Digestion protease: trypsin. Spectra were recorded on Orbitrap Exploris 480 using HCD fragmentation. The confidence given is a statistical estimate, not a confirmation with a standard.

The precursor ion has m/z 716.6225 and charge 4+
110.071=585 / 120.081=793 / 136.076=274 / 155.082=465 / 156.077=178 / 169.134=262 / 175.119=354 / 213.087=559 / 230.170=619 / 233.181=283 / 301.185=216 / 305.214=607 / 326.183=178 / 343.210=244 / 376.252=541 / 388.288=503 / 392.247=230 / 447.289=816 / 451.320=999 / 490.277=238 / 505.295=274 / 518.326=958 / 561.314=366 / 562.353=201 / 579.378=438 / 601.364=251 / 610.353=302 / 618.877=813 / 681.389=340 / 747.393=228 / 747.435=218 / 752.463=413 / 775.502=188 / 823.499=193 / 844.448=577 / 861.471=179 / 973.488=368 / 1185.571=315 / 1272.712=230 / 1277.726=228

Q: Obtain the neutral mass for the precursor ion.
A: Neutral mass = 4 × (m/z − 1.00728) = 2862.461 Da.

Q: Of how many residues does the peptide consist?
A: The peptide has 21 residues.

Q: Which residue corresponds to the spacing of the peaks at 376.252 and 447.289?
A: The residue matching the gap of 71.037 is alanine (A), residue mass 71.037.

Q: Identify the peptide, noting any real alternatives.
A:
1. (+304.21)-AAATQPDAK(+304.21)DTPDEPWAFPAR [secure]

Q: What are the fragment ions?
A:
- 120.081: imm(F)
- 175.119: y(1)
- 213.087: internal-PD
- 305.214: whole tag
- 326.183: y(3)-NH3
- 343.210: y(3)
- 376.252: b(1)
- 447.289: b(2)
- 490.277: y(4)
- 518.326: b(3)
- 561.314: y(5)
- 601.364: b(4)-H2O
- 747.393: y(6)
- 747.435: b(5)
- 844.448: y(7)
- 973.488: y(8)
- 1185.571: y(10)

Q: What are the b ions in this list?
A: b1, b2, b3 and b5.

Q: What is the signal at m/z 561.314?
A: The identity of the m/z 561.314 peak is y(5): the last 5 residues (AFPAR), charge 1+.